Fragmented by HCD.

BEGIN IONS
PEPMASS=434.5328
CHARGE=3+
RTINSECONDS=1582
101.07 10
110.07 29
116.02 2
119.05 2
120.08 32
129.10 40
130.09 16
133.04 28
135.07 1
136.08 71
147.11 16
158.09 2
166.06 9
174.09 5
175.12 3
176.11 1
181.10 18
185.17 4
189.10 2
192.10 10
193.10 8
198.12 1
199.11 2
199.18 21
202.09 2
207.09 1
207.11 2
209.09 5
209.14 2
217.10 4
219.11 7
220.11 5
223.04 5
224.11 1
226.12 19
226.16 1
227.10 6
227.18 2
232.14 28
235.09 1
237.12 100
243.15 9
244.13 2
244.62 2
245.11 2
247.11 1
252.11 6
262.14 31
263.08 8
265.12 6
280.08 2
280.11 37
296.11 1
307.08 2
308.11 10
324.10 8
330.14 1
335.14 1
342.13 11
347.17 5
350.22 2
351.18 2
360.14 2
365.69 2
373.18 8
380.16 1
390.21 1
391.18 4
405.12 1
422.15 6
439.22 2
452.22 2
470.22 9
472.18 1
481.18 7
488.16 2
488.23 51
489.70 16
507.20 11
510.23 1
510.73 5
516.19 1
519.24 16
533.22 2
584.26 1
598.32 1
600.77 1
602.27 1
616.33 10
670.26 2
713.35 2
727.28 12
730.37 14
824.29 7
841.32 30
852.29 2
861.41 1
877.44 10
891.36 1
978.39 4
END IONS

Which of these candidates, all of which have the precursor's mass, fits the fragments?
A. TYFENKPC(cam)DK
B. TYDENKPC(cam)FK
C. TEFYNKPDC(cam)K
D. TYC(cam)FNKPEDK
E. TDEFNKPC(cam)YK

Candidate D. b and y ions that find a matching peak: 5 for A, 4 for B, 2 for C, 13 for D and 2 for E.

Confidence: 0.99
What each peak is:
immonium F: 120.08
y1-H2O: 129.10
y1-NH3: 130.09
immonium C(cam): 133.04
immonium Y: 136.08
y1: 147.11
internal-PE-CO: 199.11
internal-PE-H2O: 209.09
internal-KP: 226.16
internal-PE: 227.10
a2: 237.12
internal-NK: 243.15
y2-H2O: 244.13
y4^2+: 244.62
y2-NH3: 245.11
b2-H2O: 247.11
y2: 262.14
b2: 265.12
internal-C(cam)F-CO: 280.11
internal-YC(cam)-CO: 296.11
internal-C(cam)F: 308.11
internal-YC(cam): 324.10
internal-PED: 342.13
y6^2+: 365.69
internal-FNK: 390.21
y3: 391.18
internal-C(cam)FN: 422.15
y7^2+: 439.22
y4-H2O: 470.22
y4: 488.23
y8-H2O^2+: 510.23
y8-NH3^2+: 510.73
y8^2+: 519.24
y5-H2O: 598.32
y9^2+: 600.77
y5: 616.33
y6-NH3: 713.35
y6: 730.37
y7: 877.44